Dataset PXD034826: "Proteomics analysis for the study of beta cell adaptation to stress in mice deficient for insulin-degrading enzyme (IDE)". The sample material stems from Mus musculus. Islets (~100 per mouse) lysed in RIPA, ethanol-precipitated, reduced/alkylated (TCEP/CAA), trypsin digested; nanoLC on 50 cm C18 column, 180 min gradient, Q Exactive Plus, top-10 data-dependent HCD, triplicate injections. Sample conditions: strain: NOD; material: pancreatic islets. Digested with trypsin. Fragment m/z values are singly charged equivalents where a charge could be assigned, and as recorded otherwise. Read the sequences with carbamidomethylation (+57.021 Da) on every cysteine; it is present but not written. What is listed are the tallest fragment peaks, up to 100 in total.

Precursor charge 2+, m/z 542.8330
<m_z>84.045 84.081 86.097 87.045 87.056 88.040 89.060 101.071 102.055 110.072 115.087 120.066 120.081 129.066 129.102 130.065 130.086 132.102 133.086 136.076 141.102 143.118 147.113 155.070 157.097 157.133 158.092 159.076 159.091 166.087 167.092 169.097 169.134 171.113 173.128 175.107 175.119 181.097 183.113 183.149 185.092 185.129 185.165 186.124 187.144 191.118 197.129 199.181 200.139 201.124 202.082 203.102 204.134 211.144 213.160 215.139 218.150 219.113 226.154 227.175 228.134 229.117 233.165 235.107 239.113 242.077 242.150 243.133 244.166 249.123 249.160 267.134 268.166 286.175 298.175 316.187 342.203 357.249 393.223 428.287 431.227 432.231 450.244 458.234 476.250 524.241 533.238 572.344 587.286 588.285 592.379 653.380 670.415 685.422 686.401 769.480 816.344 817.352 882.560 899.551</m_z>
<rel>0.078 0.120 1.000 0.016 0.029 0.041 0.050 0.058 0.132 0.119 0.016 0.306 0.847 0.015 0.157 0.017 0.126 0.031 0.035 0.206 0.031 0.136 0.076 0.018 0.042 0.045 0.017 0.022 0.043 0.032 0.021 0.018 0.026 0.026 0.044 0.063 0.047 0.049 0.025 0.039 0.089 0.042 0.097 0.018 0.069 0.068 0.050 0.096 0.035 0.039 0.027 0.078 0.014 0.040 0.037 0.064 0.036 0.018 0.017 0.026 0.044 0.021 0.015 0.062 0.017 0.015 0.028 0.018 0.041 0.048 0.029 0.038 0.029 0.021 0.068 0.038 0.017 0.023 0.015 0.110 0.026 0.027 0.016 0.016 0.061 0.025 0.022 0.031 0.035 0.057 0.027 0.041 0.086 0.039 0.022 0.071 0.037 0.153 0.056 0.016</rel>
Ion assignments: 147.11 y1 +K, 218.15 y2 +A, 428.29 y4 +PI, 670.42 y6 +EL, 769.48 y7 +V, 882.56 y8 +L, 203.10 b2 +TT, 316.19 b3 +L, 129.10 y1-H2O, 130.09 y1-NH3, 200.14 y2-H2O, 201.12 y2-NH3, 653.38 y6-NH3, 185.09 b2-H2O, 298.18 b3-H2O, 175.11 a2, 342.20 internal-LVE, 84.05 immonium E-H2O, 84.08 immonium K-NH3, 86.10 immonium L/I, 102.06 immonium E
Peptide: TTLVELPIAK
Match probability: 0.99
Runners-up: none in contention
Modified residues: none
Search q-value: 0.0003
Observed mass: 1083.651 Da
Order taken from the database: E5-L6, P7-I8